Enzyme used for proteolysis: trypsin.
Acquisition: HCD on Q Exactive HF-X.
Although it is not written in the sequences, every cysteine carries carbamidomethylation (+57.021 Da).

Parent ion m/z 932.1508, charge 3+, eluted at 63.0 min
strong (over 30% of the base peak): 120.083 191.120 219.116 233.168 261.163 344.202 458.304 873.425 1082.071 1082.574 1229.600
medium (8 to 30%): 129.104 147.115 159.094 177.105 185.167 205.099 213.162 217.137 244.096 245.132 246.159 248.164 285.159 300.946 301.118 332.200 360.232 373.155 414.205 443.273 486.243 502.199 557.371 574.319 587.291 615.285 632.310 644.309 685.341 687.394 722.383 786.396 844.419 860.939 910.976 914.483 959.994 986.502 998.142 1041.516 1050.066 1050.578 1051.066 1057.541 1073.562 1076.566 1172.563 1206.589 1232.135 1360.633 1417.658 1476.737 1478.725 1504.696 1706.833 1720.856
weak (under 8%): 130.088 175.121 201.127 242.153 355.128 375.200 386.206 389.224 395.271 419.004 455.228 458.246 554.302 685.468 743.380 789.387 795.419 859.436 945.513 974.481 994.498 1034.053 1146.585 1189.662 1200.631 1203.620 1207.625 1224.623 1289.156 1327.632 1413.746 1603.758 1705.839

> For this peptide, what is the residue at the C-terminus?
Lysine (K).

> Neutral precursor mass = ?
2793.431 Da = 3 × (m/z − 1.00728).

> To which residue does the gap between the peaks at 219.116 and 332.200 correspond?
The gap equals 113.084 and corresponds to leucine or isoleucine (L/I), which has a residue mass of 113.084.

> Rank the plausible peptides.
AFIGNEPFVVMLGDDIM(ox)EDKVPLTK [near certain]

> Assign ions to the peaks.
120.083,imm. F
129.104,y1-H2O
130.088,y1-NH3
147.115,y1
191.120,a2
217.137,internal PF-CO
219.116,b2
233.168,internal FI-CO
244.096,internal NE
245.132,internal PF
248.164,y2
261.163,internal FI
285.159,internal IGN
301.118,internal GNE
332.200,b3
344.202,internal PFV
389.224,b4
414.205,internal IGNE
443.273,internal PFVV
458.304,y4
486.243,b5-NH3
557.371,y5
615.285,b6-NH3
632.310,b6
685.468,y6
687.394,internal PFVVML
795.419,y14++
860.939,y15++
959.994,y17++
1050.066,y19-CH4SO++
1057.541,b10-NH3
1073.562,y19-NH3++
1076.566,y9
1082.071,y19++
1082.574,y19++ isotope
1146.585,y20++
1189.662,y10
1203.620,y21++
1232.135,y22++
1476.737,y13
1720.856,y15

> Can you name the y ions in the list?
y1, y2, y4, y5, y6, y9, y10, y13, y14, y15, y17, y19, y20, y21 and y22.

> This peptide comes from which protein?
UTP--glucose-1-phosphate uridylyltransferase (galU, A0AAW9JYN3, Carnobacterium maltaromaticum), residues 118 to 142.

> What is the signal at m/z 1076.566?
m/z 1076.566: y9, the last 9 residues (MEDKVPLTK), charge 1+.